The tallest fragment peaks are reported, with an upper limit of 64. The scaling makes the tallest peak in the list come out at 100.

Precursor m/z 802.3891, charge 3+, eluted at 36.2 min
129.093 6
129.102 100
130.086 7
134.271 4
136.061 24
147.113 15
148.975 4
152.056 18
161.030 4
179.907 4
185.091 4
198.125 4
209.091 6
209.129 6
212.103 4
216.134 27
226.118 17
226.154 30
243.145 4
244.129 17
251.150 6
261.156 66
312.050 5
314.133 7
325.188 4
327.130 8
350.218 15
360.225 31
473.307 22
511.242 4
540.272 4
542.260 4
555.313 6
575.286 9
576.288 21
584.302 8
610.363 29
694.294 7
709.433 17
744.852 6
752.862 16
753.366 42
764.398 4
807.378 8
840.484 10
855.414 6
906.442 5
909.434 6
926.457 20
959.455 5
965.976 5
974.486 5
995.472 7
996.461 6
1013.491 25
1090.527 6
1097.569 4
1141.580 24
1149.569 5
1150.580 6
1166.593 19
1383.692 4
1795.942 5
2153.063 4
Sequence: KPSELNGEASKS(ph)QEMVHLVNK
Confidence: confident
Mods: phosphorylation on S12 | Elemental formula: C98H166N29O37PS | Explained intensity: 66% | Bond coverage: 14 of 20 | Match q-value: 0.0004 | Species: Mus musculus | Precursor neutral mass: 2404.145 Da
Assignments:
129.102,y1-H2O
261.156,y2
360.225,y3
226.154,b2
610.363,y5
216.134,internal SK
1013.491,b10
1141.580,b11
473.307,y4
926.457,b9
1166.593,y10-H3PO4
709.433,y6
244.129,y2-NH3
147.113,y1
350.218,internal VHL
840.484,y7
130.086,y1-NH3
995.472,b10-H2O
314.133,internal PSE
855.414,b8
209.129,b2-NH3
996.461,b10-NH3
909.434,b9-NH3
251.150,internal HL
555.313,b5
974.486,b18-H3PO4 2+
1097.569,y9
243.145,y2-H2O
198.125,internal SK-H2O
185.091,internal PS

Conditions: Source organism: Mus musculus. Recorded for this sample: material: CD11b+ myeloid bone marrow cells; genotype: Ptpn11 D61G heterozygous; time: 2 h; medium: serum-free medium; extract: TiO2-enriched phosphopeptides. Proteins were cut into peptides with trypsin. What were the spectra measured on? Q Exactive.